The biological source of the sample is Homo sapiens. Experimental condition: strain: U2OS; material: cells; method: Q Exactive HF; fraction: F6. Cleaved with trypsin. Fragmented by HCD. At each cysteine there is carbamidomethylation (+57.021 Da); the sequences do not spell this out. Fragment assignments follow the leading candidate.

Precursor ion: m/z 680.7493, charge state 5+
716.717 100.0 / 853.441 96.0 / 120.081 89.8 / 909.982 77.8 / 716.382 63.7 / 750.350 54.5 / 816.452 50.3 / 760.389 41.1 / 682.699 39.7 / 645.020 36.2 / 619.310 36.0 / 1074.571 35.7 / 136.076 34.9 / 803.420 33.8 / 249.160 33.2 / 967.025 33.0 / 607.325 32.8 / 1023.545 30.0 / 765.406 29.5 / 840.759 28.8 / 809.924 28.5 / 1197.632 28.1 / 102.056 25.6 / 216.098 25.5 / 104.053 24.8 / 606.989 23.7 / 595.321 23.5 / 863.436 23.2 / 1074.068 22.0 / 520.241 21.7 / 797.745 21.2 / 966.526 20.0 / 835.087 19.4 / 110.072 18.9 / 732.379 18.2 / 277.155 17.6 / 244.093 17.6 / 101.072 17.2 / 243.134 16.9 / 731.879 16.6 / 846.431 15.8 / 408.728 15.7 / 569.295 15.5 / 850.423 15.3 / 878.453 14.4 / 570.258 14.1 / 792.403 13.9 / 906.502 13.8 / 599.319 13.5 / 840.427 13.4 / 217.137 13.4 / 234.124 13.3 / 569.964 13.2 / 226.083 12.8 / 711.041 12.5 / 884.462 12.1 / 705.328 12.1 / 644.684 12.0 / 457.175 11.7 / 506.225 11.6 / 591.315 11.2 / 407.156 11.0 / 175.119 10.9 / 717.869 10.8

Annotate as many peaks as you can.
175.119 = y1; 816.452 = y6; 408.728 = y6²⁺; 1197.632 = y9; 599.319 = y9²⁺; 731.879 = y11²⁺; 760.389 = y12²⁺; 809.924 = y13²⁺; 853.441 = y14²⁺; 569.295 = y14³⁺; 909.982 = y15²⁺; 606.989 = y15³⁺; 966.526 = y16²⁺; 644.684 = y16³⁺; 1023.545 = y17²⁺; 682.699 = y17³⁺; 1074.068 = y18²⁺; 716.382 = y18³⁺; 765.406 = y19³⁺; 803.420 = y20³⁺; 846.431 = y21³⁺; 277.155 = b2; 520.241 = b4; 619.310 = b5; 750.350 = b6; 863.436 = b7; 249.160 = a2; 591.315 = a5; 216.098 = int(TN); 243.134 = int(LE); 244.093 = int(QD); 407.156 = int(YQD); 506.225 = int(YQDV); 101.072 = immonium Q; 102.056 = immonium E; 104.053 = immonium M; 110.072 = immonium H; 120.081 = immonium F; 136.076 = immonium Y; 607.325 = y15³⁺ M+1; 716.717 = y18³⁺ M+1; 732.379 = y11²⁺ M+1; 967.025 = y16²⁺ M+1; 1074.571 = y18²⁺ M+1

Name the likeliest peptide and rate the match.
LYQDVMLENFTNLLSVGHQPFHPFHFLR
Probability: 99%
Close rivals: none found

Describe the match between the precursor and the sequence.
Calculated m/z: 680.7477; error: +2.3 ppm.

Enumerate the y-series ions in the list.
y1, y6, y9, y11, y12, y13, y14, y15, y16, y17, y18, y19, y20 and y21.

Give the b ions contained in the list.
b2, b4, b5, b6 and b7.

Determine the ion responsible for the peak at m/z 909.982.
The peak at m/z 909.982 is y15²⁺: the last 15 residues (LSVGHQPFHPFHFLR), charge 2+.